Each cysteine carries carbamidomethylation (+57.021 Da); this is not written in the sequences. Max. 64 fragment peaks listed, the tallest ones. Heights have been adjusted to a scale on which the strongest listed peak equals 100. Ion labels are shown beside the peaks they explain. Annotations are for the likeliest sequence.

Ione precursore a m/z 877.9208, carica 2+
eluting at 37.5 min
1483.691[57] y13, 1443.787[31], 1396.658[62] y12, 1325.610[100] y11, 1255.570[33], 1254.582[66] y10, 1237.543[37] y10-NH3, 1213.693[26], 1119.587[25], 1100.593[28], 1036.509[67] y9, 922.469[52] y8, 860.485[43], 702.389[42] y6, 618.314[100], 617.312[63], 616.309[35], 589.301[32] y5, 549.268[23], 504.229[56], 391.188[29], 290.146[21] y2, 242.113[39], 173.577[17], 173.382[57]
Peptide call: SALSAAW[+31.9898]NGYLEAVDR
Confidence in the match: 90%
Modifications: dioxidation on W7; Chemical formula: C76H115N21O27; Bonds covered: 9 of 15; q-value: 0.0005; Species: Ferrimicrobium acidiphilum; Residues the ladder does not order: S1-L3, G9-Y10, E12-V14, D15-R16

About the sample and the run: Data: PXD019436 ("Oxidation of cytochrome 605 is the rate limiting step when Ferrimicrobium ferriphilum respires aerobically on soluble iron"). Taxonomy: Ferrimicrobium acidiphilum DSM 19497. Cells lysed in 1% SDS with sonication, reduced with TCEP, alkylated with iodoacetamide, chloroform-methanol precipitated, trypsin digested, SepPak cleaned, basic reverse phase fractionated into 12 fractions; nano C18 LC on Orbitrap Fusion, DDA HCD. Recorded for this sample: strain: DSM 19497; material: cells. Peptides were generated by digestion with trypsin. Recorded with HCD fragmentation (instrument: Orbitrap Fusion).